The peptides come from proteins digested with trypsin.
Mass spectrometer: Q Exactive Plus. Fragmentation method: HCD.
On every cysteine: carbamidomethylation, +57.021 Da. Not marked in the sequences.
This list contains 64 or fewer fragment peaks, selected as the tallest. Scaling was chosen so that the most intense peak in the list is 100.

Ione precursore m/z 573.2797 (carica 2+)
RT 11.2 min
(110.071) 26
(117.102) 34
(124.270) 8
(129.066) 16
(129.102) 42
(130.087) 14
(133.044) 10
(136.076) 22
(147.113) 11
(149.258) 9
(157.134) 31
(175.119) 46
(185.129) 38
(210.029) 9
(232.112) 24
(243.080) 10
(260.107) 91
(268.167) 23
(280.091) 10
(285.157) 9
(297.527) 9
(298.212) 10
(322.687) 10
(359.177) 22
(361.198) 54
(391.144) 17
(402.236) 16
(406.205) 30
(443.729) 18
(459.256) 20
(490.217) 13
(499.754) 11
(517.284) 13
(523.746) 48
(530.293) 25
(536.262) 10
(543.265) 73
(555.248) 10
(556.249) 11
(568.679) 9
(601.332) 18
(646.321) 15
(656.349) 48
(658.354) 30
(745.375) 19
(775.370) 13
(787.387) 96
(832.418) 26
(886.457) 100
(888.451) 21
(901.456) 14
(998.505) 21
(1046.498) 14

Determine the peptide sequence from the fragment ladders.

The precursor appears at m/z 573.2797 with charge 2+; its neutral mass is 1144.545 Da.

y ions read from the C-terminal end; the starting point is water plus a proton (19.018):
y1 175.119: +156.101 = R
y ion 406.205: +231.086 = a gap that may be A + C(+57.02) (this step gives no order)
y ion 543.265: +137.060 = H
y ion 656.349: +113.084 = L/I
y ion 787.387: +131.038 = M
y ion 886.457: +99.070 = V
y ion 1046.498: +160.041 = C(+57.02)
Subtract the last y ion from the whole peptide (MH+): 99.05 = V

Beginning at a proton (1.007), read the b ions from the N-terminus:
b2 260.107: +259.100 = a gap that may be C(+57.02) + V, or M + Q (this step gives no order)
b3 359.177: +99.070 = V
b4 490.217: +131.040 = M

What the steps support is VCVMLH(231.086 Da)R; they leave the rest open. L stands for leucine or isoleucine, which have the same mass.

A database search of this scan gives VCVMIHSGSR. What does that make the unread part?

231.086: SGS, 231.086 by calculation
Whole peptide: calculated 1144.548 Da, measured 1144.545.

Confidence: 99%
Identified fragments:
110.071 imm. H
133.044 imm. C(cam)
175.119 y1
232.112 a2
260.107 b2
359.177 b3
391.144 int(CVM)
406.205 y4
443.729 y8++
490.217 b4
523.746 y9++
543.265 y5
656.349 y6
787.387 y7
886.457 y8
1046.498 y9